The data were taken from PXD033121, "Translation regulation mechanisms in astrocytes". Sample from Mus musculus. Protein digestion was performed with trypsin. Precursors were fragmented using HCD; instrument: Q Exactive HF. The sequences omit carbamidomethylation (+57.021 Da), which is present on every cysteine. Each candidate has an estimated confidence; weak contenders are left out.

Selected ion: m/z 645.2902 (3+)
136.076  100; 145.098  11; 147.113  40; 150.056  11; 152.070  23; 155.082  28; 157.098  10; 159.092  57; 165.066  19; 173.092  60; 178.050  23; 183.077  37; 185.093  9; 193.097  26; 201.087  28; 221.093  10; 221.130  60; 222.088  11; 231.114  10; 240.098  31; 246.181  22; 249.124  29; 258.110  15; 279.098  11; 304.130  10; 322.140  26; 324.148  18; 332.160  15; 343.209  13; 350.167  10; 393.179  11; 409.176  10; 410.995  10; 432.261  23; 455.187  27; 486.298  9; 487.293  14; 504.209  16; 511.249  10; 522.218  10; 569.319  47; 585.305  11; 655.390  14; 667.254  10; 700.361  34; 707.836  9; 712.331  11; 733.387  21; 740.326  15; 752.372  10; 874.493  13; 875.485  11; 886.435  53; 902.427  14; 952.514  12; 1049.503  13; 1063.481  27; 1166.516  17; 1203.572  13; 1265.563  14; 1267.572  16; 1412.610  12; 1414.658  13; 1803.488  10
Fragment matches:
y1 +K: 147.113
y2 +V: 246.181
y3 +W: 432.261
y4 +H: 569.319
y5 +M: 700.361
y6 +W: 886.435
y7 +Y: 1049.503
y9 +TD: 1265.563
b2 +[Acetyl]-AS: 201.087
b3 +G: 258.110
b5 +YT: 522.218
b2-H2O: 183.077
b3-H2O: 240.098
b5-H2O: 504.209
a2: 173.092
internal-GY-CO: 193.097
internal-GY: 221.093
internal-TF-CO: 221.130
internal-TF-H2O: 231.114
internal-TF: 249.124
internal-DY: 279.098
internal-GYT-H2O: 304.130
internal-GYT: 322.140
internal-HW: 324.148
internal-WMH: 455.187
Imm-Y: 136.076
Imm-W: 159.092
Hits:
* [Acetyl]-ASGYTFTDYWMHWVK	probable
Modified residues: acetylation on the N-terminus
Molecular formula: C93H120N20O24S
Theoretical neutral mass: 1932.8505 Da
Source protein: Anti-CD30 moab Ki-4 scFv (A2IXM7)
Residues: 24-38
Taxon: Mus musculus
Neutral mass: 1932.849 Da